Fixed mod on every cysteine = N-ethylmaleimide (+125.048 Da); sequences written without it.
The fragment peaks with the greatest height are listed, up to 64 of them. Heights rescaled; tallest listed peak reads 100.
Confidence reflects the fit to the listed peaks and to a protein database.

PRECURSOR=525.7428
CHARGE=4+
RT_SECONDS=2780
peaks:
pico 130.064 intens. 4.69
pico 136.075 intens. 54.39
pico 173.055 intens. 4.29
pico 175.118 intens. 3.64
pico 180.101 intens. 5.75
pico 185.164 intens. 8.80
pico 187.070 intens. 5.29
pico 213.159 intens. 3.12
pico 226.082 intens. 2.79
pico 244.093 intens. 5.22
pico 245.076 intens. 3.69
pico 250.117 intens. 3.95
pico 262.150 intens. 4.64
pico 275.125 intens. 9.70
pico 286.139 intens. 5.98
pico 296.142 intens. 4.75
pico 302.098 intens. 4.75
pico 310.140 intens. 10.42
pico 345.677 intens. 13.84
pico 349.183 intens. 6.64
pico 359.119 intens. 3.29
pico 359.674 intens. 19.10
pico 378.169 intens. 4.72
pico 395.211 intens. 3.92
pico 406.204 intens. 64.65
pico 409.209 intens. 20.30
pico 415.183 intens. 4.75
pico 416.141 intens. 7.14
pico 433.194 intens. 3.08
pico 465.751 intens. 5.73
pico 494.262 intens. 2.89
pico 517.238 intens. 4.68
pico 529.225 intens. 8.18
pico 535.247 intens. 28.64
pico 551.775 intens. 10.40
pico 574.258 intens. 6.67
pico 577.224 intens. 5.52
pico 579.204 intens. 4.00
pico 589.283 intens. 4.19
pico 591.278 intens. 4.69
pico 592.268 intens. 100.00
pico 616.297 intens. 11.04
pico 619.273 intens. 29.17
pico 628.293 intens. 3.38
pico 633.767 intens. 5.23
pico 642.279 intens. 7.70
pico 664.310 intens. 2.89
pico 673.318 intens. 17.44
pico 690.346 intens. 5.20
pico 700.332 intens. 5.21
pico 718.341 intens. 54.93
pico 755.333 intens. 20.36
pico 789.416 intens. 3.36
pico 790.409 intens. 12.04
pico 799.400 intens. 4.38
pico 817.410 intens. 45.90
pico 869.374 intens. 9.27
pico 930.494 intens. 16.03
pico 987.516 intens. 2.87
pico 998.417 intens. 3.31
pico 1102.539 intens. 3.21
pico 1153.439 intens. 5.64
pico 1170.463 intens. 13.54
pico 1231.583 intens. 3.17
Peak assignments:
y6 592.27
y4 406.20
b6 718.34
immonium Y 136.08
b7 817.41
b5 619.27
y5 535.25
y7 755.33
b7^2+ 409.21
b6^2+ 359.67
b12^2+ 673.32
b8 930.49
y11 1170.46
b11^2+ 616.30
b5^2+ 310.14
b10^2+ 551.78
b2 275.13
y8 869.37
internal-VI-28 185.16
y12^2+ 642.28
internal-GDEN 416.14
y6-18 574.26
y3 349.18
internal-IGD 286.14
b8^2+ 465.75
y11-17 1153.44
y11-17^2+ 577.22
internal-GE 187.07
y12-17^2+ 633.77
internal-EN 244.09
b6-18 700.33
a6 690.35
b4-18 415.18
internal-GDE 302.10
y7^2+ 378.17
a5 591.28
y5-18 517.24
y2 262.15
b7-18 799.40
internal-GD 173.06
internal-DE 245.08
y1 175.12
a7 789.42
y9 998.42
internal-DEN 359.12
b10 1102.54
b11 1231.58
internal-VI 213.16
b4 433.19
b9^2+ 494.26
b12-18^2+ 664.31
b9 987.52
internal-EN-18 226.08
Putative peptide: HHTGWVVIGDENYGEGSSR (very high)
Mods: none; Calculated mass: 2098.9457 Da; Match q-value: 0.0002

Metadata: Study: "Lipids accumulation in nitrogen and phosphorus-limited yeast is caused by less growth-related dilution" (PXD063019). Species in the dataset: Yarrowia lipolytica and Rhodotorula toruloides. Digest: trypsin. Fragmentation type: HCD.